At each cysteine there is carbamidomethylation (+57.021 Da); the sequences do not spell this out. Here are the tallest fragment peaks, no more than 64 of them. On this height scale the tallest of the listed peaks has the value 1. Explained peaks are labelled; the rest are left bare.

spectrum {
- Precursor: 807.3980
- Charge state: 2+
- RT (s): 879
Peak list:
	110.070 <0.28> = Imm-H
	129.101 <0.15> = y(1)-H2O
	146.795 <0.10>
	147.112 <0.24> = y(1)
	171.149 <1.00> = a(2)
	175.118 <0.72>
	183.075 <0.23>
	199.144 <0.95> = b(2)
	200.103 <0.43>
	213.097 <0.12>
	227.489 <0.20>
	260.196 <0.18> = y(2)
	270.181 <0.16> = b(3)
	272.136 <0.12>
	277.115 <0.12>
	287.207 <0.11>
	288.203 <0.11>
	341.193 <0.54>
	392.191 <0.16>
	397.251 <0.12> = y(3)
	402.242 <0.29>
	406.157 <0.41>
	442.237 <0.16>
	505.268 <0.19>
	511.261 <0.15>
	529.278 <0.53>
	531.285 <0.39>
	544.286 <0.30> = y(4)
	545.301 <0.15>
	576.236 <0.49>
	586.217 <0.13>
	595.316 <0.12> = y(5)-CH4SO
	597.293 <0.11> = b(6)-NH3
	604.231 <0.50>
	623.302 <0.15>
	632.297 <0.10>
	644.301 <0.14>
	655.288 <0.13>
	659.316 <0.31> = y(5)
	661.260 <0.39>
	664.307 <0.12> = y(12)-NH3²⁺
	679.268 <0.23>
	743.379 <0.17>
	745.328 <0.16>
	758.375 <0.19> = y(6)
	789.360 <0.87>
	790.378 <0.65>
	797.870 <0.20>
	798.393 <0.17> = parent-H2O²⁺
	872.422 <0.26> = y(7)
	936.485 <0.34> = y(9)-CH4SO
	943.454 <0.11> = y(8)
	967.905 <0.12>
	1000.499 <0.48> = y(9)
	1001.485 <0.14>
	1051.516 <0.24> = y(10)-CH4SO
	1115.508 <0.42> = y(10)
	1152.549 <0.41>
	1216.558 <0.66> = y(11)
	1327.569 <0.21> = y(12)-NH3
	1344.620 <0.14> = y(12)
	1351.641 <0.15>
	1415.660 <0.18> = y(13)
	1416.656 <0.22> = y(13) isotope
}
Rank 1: VVAQTDGANVDM[Oxidation]HLK (confident, 99%)
PTMs: oxidation on M12 | Elemental formula: C67H112N20O24S | Theoretical neutral mass: 1612.7879 Da | Precursor mass error: -4.0 ppm | Share of listed intensity explained: 42% | Backbone bonds with an ion: 13 of 14 | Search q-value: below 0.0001 | From protein: Gap junction alpha-1 protein (GJA1, P18246) | Protein positions: 115-129 | Observed mass: 1612.781 Da | Order not shown by the fragments: none

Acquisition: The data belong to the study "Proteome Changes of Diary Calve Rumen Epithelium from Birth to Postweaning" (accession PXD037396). The sample was prepared from Bos taurus. The study follows how the rumen epithelium of dairy calves changes in protein make-up from birth to after weaning. Male Holstein calves were sampled at day 0, 30, 60 and 90 of age, five per age. Their rumen epithelium was profiled by label-free shotgun proteomics. Sample details: strain: Holstein; material: rumen epithelium. Proteolytic enzyme: trypsin. Instrument = Q Exactive HF; fragmentation = HCD.